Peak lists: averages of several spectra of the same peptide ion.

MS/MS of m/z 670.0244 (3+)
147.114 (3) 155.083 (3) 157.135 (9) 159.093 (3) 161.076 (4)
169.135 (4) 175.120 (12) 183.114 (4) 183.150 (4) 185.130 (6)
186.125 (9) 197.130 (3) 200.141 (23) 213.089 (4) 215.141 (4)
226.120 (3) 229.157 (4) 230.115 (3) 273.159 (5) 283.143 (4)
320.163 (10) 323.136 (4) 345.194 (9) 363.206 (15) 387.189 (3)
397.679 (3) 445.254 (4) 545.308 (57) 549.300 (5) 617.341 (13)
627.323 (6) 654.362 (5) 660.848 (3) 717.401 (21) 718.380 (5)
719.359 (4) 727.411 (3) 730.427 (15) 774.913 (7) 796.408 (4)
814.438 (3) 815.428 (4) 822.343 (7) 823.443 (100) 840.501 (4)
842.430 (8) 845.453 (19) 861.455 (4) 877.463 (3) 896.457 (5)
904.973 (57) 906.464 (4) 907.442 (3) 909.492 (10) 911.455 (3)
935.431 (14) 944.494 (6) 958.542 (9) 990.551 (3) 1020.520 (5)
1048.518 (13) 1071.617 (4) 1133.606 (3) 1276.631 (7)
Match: AKYPDLQIIGGNVATAAGAR, carrying a sodium ion in place of a proton (+21.982 Da) at an undetermined site, probability 0.90
Source protein: Inosine-5'-monophosphate dehydrogenase (guaB, P0ADG7)
Protein positions: 266-285
Organism: Escherichia coli
Peak annotations:
823.443,y17²⁺
904.973,y18²⁺
200.141,b2
363.206,b3
617.341,y7
175.120,y1
345.194,b3-H2O
774.913,y16²⁺
944.494,y11
896.457,y18-NH3²⁺
549.300,y17³⁺
183.114,b2-NH3
445.254,y5
814.438,y17-H2O²⁺

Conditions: The sample under study is from Escherichia coli. MS2 fragmentation method: HCD.